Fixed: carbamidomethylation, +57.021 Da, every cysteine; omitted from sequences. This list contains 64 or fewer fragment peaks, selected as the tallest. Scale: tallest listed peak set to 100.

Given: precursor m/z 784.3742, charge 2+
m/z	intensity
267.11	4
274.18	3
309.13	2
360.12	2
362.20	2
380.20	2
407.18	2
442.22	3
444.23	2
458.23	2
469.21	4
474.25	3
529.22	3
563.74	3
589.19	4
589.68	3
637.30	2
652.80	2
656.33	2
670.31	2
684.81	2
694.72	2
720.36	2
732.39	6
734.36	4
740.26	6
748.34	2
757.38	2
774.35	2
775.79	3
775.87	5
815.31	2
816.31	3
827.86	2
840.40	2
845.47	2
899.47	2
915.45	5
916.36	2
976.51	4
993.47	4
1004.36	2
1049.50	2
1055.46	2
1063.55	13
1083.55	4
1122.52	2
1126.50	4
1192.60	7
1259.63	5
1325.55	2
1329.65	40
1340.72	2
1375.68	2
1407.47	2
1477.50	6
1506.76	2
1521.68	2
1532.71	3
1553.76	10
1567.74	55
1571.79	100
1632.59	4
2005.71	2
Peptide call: GHNPLGLMYHDASR
Chance of being right: 60%
Neutral mass: 1566.734 Da
Assignments: parent = 1567.74 | y11 = 1259.63 | parent-17^2 = 775.87 | b3 = 309.13 | y9 = 1049.50 | y6 = 748.34

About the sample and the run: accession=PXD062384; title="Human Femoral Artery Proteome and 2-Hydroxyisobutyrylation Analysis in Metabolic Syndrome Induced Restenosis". Sampled organism(s): Homo sapiens. The protein sample was treated with trypsin for digestion. MS instrument: timsTOF Pro. Peaks come from MaxQuant's processed lists, in which most multiply charged fragments are given as 1+.